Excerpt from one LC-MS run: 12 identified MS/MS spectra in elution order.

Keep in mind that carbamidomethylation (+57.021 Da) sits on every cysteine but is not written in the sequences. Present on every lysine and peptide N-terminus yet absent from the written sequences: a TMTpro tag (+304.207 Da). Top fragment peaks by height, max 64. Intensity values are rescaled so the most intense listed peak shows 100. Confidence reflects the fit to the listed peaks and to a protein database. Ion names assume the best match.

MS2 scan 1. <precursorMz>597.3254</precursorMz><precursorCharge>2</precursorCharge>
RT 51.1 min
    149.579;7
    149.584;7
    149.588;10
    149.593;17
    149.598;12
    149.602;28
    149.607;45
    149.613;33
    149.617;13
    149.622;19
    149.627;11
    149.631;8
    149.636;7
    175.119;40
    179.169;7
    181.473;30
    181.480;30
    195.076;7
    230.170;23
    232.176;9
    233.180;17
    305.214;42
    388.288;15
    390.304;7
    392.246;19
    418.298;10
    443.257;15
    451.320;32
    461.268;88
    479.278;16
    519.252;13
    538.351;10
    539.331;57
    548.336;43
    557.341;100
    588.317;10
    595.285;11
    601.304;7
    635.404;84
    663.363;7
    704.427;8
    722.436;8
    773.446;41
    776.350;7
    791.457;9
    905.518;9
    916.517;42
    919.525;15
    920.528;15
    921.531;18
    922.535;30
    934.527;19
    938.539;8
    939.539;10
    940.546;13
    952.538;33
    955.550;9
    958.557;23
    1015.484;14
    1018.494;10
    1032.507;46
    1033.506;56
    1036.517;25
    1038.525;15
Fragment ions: y1 175.119, tag ion 305.214, a1 390.304, b1 418.298, y4 519.252, p-H2O++ 588.317, y6 776.350
Peptide: LQETQDR (prob. 0.90)
Elemental formula: C43[13C]7H85N13[15N]2O18
Observed mass: 1192.636 Da
Order not fixed by the main ion series: Q2-E3, T4-D6

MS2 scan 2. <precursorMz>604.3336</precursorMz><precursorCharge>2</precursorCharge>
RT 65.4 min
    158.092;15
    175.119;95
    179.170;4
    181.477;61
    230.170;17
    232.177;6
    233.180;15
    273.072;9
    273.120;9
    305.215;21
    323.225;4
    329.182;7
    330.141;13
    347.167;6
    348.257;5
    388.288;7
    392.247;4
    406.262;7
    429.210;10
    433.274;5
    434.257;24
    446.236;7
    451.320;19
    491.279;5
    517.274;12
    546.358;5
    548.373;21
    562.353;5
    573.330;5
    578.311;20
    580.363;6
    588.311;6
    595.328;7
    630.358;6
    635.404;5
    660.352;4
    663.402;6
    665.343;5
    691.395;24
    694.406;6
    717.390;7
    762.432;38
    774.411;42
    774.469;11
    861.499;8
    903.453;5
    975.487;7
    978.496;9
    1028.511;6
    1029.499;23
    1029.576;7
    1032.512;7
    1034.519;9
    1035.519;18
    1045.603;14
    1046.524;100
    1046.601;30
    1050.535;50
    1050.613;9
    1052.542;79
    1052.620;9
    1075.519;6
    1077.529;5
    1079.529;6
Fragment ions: y1-NH3 158.092, y1 175.119, y2-NH3 273.120, tag ion 305.215, internal GSLA 329.182, y3-NH3 330.141, y3 347.167, a1 406.262, y4-NH3 429.210, b1 434.257, y4 446.236, b2 491.279, y5 517.274, b3 578.311, p-H2O++ 595.328, y6 630.358, a4 663.402, b4 691.395, y7 717.390, b5 762.432, y8 774.411, b6 861.499
Peptide: EGSLAVGDR (prob. 0.99)
Elemental formula: C44[13C]7H87N13[15N]2O18
Observed mass: 1206.653 Da
Order not fixed by the main ion series: G7-D8

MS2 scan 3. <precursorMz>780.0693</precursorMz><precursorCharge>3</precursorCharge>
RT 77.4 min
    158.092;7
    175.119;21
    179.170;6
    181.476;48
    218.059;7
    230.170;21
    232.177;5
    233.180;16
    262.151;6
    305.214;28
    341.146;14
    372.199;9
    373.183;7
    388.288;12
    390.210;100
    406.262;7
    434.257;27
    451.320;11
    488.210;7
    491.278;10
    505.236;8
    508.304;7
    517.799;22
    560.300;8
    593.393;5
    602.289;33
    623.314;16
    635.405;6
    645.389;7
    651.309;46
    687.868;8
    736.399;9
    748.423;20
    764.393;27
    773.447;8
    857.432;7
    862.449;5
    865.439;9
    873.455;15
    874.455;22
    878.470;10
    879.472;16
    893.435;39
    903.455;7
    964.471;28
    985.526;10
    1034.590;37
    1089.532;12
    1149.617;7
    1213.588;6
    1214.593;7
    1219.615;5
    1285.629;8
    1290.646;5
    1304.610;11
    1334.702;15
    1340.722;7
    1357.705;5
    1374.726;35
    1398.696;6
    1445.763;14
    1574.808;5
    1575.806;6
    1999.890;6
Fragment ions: y1-NH3 158.092, y1 175.119, internal GC 218.059, y2 262.151, tag ion 305.214, internal PQD 341.146, y3-H2O 372.199, y3-NH3 373.183, y3 390.210, a1 406.262, b1 434.257, y4-NH3 488.210, b2 491.278, y4 505.236, y6++ 517.799, y5 602.289, a3 623.314, internal DKP 645.389, b3 651.309, y9++ 687.868, a4 736.399, b4 764.393, internal PQDK 773.447, a5 865.439, b5 893.435, b6 964.471, internal PQDKPD 985.526, y6 1034.590, y7 1149.617, b9 1304.610, y9-NH3 1357.705, y9 1374.726, y10 1445.763, y11 1574.808, y11 isotope 1575.806
Peptide: EGCLEAPQDKPDQSR (prob. 0.99)
Elemental formula: C85[13C]14H162N24[15N]4O34S
Protein's organism: Mus musculus
Observed mass: 2337.186 Da
Order not fixed by the main ion series: P7-Q8

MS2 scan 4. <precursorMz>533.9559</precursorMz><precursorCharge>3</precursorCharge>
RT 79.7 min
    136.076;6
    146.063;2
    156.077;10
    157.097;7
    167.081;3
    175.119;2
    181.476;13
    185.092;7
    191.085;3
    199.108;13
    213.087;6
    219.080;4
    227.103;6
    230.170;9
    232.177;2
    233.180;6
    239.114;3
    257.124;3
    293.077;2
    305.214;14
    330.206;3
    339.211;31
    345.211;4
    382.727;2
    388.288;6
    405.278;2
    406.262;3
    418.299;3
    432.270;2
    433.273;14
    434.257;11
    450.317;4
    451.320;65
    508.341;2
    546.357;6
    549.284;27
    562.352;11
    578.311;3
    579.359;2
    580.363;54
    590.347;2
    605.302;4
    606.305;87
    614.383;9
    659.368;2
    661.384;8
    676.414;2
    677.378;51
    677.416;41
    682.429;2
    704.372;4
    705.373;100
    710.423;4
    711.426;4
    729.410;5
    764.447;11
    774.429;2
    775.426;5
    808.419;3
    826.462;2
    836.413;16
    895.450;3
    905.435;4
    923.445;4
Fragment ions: internal GV 157.097, internal SP-H2O 167.081, internal SP 185.092, internal MS-CO 191.085, internal PE-CO 199.108, internal MS 219.080, internal PE 227.103, tag ion 305.214, y3-H2O++ 330.206, y3++ 339.211, y4++ 382.727, a1 406.262, b1 434.257, y1 451.320, b2 549.284, y2-H2O 562.352, a3 578.311, y2 580.363, b3 606.305, a4 677.378, y3 677.416, b4 705.373, y4 764.447, a5 808.419, b5 836.413, a6 895.450, b6-H2O 905.435, b6 923.445
Peptide: EDGVMSPEK (prob. 0.99)
Elemental formula: C56[13C]14H116N12[15N]4O23S
Protein's organism: Mus musculus
Observed mass: 1598.846 Da
Order not fixed by the main ion series: none

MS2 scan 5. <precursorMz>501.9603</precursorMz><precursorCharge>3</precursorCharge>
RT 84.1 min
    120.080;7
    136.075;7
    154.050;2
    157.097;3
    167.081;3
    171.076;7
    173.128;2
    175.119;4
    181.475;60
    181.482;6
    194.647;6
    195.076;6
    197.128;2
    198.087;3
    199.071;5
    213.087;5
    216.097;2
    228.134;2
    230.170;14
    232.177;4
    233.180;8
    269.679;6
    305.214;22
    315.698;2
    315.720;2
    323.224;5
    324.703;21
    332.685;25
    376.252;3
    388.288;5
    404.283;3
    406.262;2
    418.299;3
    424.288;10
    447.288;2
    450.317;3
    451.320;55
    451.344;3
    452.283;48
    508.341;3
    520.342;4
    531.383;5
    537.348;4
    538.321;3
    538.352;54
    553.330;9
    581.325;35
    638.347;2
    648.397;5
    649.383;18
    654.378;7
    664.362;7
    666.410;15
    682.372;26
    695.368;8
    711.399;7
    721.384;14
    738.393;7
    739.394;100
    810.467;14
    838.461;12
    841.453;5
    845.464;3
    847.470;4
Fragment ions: imm(F) 120.080, internal GV 157.097, internal QS-H2O 198.087, internal QS 216.097, internal VQ 228.134, y2++ 269.679, tag ion 305.214, y3-H2O++ 324.703, a1 424.288, y1 451.320, b1 452.283, y2-H2O 520.342, y2 538.352, a2 553.330, b2 581.325, y3-H2O 648.397, y3-NH3 649.383, a3 654.378, b3-H2O 664.362, y3 666.410, b3 682.372, a4 711.399, b4-H2O 721.384, b4 739.394, a5 810.467, b5 838.461
Peptide: FETGVQSK (prob. 0.99)
Elemental formula: C55[13C]14H112N12[15N]4O20
Protein's organism: Mus musculus
Observed mass: 1502.859 Da
Order not fixed by the main ion series: none

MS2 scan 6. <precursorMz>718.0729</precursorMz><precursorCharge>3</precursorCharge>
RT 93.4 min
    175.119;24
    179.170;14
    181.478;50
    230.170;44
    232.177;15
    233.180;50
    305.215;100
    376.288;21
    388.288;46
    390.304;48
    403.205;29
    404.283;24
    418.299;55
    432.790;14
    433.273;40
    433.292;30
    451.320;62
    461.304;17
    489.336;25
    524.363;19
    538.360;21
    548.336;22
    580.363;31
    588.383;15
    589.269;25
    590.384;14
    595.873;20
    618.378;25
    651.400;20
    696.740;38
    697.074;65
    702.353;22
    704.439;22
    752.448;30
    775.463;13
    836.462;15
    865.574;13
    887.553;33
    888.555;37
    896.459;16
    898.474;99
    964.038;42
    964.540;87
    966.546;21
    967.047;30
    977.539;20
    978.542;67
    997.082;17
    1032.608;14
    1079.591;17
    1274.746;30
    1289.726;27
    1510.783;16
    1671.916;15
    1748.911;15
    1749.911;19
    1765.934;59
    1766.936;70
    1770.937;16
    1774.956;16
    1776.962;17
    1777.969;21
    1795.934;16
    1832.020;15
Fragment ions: y1 175.119, tag ion 305.215, a1 390.304, y3 403.205, b1 418.299, b2 489.336, y5 589.269, a3 590.384, b3 618.378, p-CH4SO+++ 696.740, p-CH4SO+++ isotope 697.074, y6 702.353, y8 898.474
Peptide: IAEM(ox)GKPVLGENNR (prob. 0.99)
Elemental formula: C80[13C]14H160N22[15N]4O28S
Observed mass: 2151.197 Da
Order not fixed by the main ion series: M4-K6, P7-V8, G10-E11
Likely co-fragmented peptide: QKPITPETAEK/3 at m/z 718.77, with y1 451.320, y2 580.363, y3 651.400, y4 752.448, b2 865.574, y6 978.542, y7 1079.591, y9 1289.726

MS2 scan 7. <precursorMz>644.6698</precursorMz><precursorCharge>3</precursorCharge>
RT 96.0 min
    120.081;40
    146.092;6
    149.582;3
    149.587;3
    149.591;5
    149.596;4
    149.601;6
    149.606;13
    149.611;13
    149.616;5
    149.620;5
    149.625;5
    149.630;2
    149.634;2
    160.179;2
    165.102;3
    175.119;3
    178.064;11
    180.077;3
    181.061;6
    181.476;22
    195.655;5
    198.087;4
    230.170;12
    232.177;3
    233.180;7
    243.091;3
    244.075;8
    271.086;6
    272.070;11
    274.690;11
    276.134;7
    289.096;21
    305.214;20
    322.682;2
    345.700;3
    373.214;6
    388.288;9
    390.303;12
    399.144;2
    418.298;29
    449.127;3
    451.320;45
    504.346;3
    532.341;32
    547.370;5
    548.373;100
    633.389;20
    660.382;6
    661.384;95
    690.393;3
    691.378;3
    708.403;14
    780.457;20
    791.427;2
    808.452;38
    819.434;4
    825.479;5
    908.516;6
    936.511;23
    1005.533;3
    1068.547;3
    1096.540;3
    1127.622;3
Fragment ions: imm(F) 120.081, y2++ 274.690, internal FQ 276.134, internal QC 289.096, tag ion 305.214, a1 390.303, b1 418.298, internal CQC 449.127, y1 451.320, a2 504.346, b2 532.341, y2 548.373, a3 633.389, b3 661.384, y3-H2O 690.393, y3-NH3 691.378, y3 708.403, a4 780.457, b4-NH3 791.427, b4 808.452, y4-NH3 819.434, a5 908.516, b5 936.511, a6 1068.547, b6 1096.540
Peptide: INEFQCQCPK (prob. 0.99)
Elemental formula: C71[13C]14H136N18[15N]4O24S2
Protein's organism: Mus musculus
Observed mass: 1930.988 Da
Order not fixed by the main ion series: none

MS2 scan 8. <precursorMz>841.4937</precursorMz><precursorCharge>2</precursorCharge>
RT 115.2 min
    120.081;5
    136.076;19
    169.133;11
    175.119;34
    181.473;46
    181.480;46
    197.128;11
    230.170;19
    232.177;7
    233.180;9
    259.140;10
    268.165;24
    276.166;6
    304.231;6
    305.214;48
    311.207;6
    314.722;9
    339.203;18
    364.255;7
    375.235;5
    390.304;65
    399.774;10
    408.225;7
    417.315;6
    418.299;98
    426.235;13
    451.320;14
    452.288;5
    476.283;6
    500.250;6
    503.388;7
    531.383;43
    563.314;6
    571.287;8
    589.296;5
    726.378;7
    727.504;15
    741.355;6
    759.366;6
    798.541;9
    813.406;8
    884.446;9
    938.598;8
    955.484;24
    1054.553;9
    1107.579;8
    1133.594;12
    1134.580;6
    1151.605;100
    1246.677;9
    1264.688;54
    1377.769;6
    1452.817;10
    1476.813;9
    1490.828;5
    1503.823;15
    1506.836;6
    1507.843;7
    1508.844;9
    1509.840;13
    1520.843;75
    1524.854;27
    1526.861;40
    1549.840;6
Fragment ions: imm(Y) 136.076, internal PV-CO 169.133, y1 175.119, internal PV 197.128, y2-NH3 259.140, internal PVA 268.165, y2 276.166, tag ion 305.214, internal PVAA 339.203, y3 375.235, a1 390.304, b1 418.299, internal PVAAS 426.235, y4 476.283, a2 503.388, b2 531.383, y5 563.314, internal PVAASY 589.296, y6 726.378, b4 727.504, b5 798.541, y7 813.406, y8 884.446, b7-H2O 938.598, y9 955.484, y10 1054.553, y11-H2O 1133.594, y11-NH3 1134.580, y11 1151.605, y12-H2O 1246.677, y12 1264.688
Peptide: ILPVAASYSTVTR (prob. 0.99)
Elemental formula: C70[13C]7H129N17[15N]2O22
Protein's organism: Mus musculus
Observed mass: 1680.973 Da
Order not fixed by the main ion series: none

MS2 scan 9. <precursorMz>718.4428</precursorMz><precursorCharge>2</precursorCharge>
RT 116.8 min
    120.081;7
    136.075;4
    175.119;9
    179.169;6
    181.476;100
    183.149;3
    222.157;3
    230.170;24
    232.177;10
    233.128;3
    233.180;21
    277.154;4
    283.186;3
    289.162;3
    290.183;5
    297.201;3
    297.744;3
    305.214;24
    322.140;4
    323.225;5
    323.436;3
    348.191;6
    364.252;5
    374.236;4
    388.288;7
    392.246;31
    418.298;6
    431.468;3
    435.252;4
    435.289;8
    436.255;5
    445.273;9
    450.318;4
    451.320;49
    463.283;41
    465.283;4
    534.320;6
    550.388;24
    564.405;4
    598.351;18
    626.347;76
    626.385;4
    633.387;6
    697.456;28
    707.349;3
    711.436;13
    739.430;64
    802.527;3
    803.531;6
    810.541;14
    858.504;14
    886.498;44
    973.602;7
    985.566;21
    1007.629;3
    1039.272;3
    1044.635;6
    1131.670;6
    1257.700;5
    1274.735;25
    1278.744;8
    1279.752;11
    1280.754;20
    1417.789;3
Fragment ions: imm(F) 120.081, imm(Y) 136.075, internal YL 277.154, tag ion 305.214, internal AYL 348.191, a1 364.252, b1 392.246, a2 435.289, b2-H2O 445.273, y1 451.320, b2 463.283, y2 550.388, a3 598.351, b3 626.347, y3 697.456, a4 711.436, b4 739.430, y4 810.541, a5 858.504, b5 886.498, y5 973.602, b6 985.566, y6 1044.635
Peptide: SAYLFVK (prob. 0.99)
Elemental formula: C57[13C]14H112N10[15N]4O16
Observed mass: 1434.871 Da
Order not fixed by the main ion series: none

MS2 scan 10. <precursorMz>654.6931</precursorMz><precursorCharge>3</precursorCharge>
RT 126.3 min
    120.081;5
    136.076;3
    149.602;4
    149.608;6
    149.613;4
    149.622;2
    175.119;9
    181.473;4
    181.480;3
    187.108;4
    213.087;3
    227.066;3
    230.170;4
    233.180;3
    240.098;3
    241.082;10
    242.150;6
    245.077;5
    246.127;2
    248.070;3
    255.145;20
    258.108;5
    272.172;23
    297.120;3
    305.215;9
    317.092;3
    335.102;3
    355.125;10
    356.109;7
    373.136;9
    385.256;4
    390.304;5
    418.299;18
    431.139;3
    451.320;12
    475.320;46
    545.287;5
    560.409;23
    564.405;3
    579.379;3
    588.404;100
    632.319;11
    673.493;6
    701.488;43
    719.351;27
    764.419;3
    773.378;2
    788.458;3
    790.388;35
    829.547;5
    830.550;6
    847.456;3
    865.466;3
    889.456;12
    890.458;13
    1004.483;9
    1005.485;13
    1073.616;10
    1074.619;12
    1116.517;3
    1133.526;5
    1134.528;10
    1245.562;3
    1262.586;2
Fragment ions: y1 175.119, internal ED-H2O 227.066, internal QE-H2O 240.098, internal IQ 242.150, internal ED 245.077, internal SC 248.070, y2-NH3 255.145, internal QE 258.108, y2 272.172, tag ion 305.215, internal SSC-H2O 317.092, internal SSC 335.102, internal QED-H2O 355.125, internal QED 373.136, y3 385.256, a1 390.304, b1 418.299, b2 475.320, y4 545.287, a3 560.409, b3 588.404, y5 632.319, a4 673.493, b4 701.488, y6 719.351, y7 790.388, b5 829.547, y8 889.456, y8 isotope 890.458, y9 1004.483, b7 1073.616, b7 isotope 1074.619, y10 1133.526
Peptide: LGLIQEDVASSCIPR (prob. 0.99)
Elemental formula: C78[13C]7H145N21[15N]2O27S
Protein's organism: Mus musculus
Observed mass: 1961.057 Da
Order not fixed by the main ion series: none

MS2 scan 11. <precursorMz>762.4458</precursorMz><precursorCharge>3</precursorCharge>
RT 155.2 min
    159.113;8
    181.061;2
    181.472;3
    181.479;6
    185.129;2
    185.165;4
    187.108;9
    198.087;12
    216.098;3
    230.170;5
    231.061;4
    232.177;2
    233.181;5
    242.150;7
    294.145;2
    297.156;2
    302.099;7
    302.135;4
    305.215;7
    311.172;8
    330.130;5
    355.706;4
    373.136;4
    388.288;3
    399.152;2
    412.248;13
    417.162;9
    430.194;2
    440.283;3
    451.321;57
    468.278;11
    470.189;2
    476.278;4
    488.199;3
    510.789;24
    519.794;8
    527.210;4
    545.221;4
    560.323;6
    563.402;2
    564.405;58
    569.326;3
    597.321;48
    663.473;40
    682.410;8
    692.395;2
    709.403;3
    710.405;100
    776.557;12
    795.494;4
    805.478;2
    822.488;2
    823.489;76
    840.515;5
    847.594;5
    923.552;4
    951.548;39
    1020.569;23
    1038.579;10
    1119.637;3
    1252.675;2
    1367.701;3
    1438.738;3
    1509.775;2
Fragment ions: internal SV-CO 159.113, internal AI 185.129, internal SV 187.108, internal QS-H2O 198.087, internal QS 216.098, internal DD 231.061, internal LQ 242.150, internal DDA 302.099, internal SVD 302.135, tag ion 305.215, internal VDD 330.130, internal DDAA 373.136, internal SVDD 417.162, internal QSVD 430.194, a1 440.283, y1 451.321, b1 468.278, y2 564.405, a2 569.326, b2 597.321, y3 663.473, a3 682.410, b3-H2O 692.395, b3 710.405, y4 776.557, a4 795.494, b4-H2O 805.478, b4 823.489, y5 847.594, a5 923.552, b5 951.548, b6-H2O 1020.569, b6 1038.579, b7-H2O 1119.637, b8 1252.675, b9 1367.701, b10 1438.738, b11 1509.775
Peptide: YEILQSVDDAAIVIK (prob. 0.99)
Elemental formula: C92[13C]14H175N19[15N]4O31
Observed mass: 2284.316 Da
Order not fixed by the main ion series: V7-D8

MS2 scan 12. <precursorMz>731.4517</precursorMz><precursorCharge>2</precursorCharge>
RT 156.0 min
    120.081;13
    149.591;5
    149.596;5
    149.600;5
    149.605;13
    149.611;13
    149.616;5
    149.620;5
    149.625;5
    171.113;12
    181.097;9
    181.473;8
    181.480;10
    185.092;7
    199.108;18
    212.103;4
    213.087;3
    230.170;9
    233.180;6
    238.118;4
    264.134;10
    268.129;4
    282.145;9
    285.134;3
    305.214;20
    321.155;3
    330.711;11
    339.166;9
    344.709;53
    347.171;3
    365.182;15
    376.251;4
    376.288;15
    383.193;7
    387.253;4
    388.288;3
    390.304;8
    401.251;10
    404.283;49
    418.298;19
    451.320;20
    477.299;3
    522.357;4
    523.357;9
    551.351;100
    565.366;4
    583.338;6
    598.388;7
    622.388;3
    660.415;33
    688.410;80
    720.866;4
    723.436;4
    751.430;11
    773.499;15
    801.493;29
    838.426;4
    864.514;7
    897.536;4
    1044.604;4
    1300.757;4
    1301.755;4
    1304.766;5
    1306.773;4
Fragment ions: imm(F) 120.081, tag ion 305.214, a1 390.304, b1 418.298, y1 451.320, b2 565.366, y2 598.388, b3 622.388, a4 723.436, b4 751.430, b5 864.514, y5 897.536, y6 1044.604
Peptide: LFGELFK (prob. 0.90)
Elemental formula: C59[13C]14H114N10[15N]4O16
Observed mass: 1460.889 Da
Order not fixed by the main ion series: none

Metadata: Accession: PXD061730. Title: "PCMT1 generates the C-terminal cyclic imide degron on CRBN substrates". Species listed for the study: Homo sapiens and Mus musculus. The sample: run type: fraction series; material: hippocampus; tmt channels: wild type and Crbn knockout mice (4 each); fraction: 10. Proteins were cut into peptides with trypsin. The instrument was Orbitrap Eclipse, and the fragmentation method was HCD.